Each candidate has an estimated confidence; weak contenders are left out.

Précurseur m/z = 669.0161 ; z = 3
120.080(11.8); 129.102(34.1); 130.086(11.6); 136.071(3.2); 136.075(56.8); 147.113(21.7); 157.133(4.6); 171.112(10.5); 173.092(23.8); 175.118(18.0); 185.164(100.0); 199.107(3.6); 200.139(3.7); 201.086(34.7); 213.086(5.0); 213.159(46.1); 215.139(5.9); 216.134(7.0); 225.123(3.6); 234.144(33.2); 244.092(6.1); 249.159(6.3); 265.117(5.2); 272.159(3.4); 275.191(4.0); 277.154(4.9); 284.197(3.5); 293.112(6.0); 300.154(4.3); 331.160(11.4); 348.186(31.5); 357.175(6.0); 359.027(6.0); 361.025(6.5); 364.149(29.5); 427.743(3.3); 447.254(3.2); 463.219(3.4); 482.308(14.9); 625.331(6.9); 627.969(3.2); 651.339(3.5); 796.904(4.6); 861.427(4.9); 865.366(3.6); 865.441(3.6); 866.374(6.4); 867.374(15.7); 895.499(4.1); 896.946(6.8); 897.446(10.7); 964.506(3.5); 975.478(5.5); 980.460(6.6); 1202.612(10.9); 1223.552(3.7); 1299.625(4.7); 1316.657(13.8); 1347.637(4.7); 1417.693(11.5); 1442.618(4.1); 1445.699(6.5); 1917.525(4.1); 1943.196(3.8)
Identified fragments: y(1) +K 147.113; y(2) +S 234.144; y(3) +N 348.186; y(4) +V 447.254; y(8) 975.478; y(11) +GAV 1202.612; y(12) +N 1316.657; y(14)^2+ +YL 796.904; y(15)^2+ +E 861.427; y(16)^2+ +A 896.946; b(2) +IV 213.159; b(3) +A 284.197; y(1)-H2O 129.102; y(1)-NH3 130.086; y(2)-H2O 216.134; y(3)-NH3 331.160; y(12)-NH3 1299.625; a(2) 185.164; int(VA) 171.112; int(AE-CO) 173.092; int(AE) 201.086; int(EN) 244.092; int(YL-CO) 249.159; int(EY-CO) 265.117; int(YL) 277.154; int(EY) 293.112; int(VAE) 300.154; int(AEY) 364.149; int(VAEY) 463.219; immonium Y 136.075; y(16)^2+ iso1 897.446
Putative IDs:
1. IVAEYLNGAVREENVNSK 0.99
Theoretical neutral mass: 2004.0276 Da | Intensity explained: 74% | Cleavages seen: 10 of 17 | Protein match: Large ribosomal subunit protein mL43 (Mrpl43, Q99N89) | Position in protein: 75-92 | Species: Mus musculus | Order taken from the database: I1-V2, Y5-L6, G8-V10, R11-N14

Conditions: The specimen is from Mus musculus. Recorded for this sample: strain: Neuro-2a; material: cell lysate pulldown; genotype: GFP-ataxin-1[85Q] expression; treatment: arsenite; dose: 300 uM; time: 1 h arsenite after 24 h transfection; extract: GFP-trap pulldown. Protease: trypsin. Data were collected on Q Exactive.